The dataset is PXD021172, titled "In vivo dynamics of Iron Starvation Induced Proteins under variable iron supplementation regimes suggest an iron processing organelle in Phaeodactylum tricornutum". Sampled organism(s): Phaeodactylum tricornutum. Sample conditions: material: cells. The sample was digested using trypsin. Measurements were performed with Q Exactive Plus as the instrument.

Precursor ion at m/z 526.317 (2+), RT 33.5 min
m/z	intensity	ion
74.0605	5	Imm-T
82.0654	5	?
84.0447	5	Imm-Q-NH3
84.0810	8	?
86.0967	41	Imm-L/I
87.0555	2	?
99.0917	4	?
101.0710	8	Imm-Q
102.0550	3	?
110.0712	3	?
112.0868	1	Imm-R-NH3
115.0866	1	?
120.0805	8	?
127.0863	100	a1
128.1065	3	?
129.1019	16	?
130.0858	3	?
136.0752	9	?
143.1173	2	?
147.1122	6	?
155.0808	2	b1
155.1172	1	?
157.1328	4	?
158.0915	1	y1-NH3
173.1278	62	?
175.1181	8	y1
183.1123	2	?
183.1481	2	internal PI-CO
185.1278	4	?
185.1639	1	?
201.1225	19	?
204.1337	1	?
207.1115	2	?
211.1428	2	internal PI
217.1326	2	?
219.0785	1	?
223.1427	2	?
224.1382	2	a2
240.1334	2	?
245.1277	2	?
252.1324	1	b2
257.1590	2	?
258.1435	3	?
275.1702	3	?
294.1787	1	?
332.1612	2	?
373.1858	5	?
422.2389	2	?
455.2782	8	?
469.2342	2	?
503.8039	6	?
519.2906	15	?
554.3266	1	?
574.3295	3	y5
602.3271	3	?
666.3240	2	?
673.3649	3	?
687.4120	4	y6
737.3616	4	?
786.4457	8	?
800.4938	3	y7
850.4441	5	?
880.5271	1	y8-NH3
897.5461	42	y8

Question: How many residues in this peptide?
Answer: A total of 9 residues.

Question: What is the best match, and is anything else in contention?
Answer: [Carbamidomethyl]-PPILTQVAR - fairly high